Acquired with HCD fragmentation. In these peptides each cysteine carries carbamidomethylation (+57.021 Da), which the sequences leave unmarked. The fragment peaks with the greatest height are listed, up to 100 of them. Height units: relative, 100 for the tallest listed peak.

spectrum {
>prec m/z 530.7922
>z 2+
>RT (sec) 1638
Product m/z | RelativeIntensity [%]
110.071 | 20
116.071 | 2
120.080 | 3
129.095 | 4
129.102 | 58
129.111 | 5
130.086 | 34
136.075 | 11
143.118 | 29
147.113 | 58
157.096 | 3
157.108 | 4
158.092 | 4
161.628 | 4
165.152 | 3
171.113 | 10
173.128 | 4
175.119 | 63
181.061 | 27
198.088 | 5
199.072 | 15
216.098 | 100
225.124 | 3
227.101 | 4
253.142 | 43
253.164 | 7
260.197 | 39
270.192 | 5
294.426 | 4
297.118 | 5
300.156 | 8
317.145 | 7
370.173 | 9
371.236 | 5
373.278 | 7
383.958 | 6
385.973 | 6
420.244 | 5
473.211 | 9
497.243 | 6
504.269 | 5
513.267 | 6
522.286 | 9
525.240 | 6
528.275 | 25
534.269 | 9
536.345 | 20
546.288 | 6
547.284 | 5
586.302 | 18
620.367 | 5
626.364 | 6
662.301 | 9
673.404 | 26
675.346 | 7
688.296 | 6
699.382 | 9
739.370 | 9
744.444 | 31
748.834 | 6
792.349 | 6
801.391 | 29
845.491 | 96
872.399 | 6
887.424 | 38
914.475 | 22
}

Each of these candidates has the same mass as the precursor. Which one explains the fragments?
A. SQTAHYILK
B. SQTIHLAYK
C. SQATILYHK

Pick A, SQTAHYILK.

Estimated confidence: 99%
Fragment annotation: 216.098 [b(2)+]; 845.491 [y(7)+]; 129.102 [y(1)-H2O+]; 147.113 [y(1)+]; 260.197 [y(2)+]; 130.086 [y(1)-NH3+]; 744.444 [y(6)+]; 801.391 [b(7)+]; 673.404 [y(5)+]; 914.475 [b(8)+]; 536.345 [y(4)+]; 110.071 [imm. H]; 199.072 [b(2)-NH3+]; 136.075 [imm. Y]; 370.173 [b(4)-H2O+]; 473.211 [TAHY internal]; 522.286 [p-NH3++]; 317.145 [b(3)+]; 373.278 [y(3)+]; 688.296 [b(6)+]; 525.240 [b(5)+]; 198.088 [b(2)-H2O+]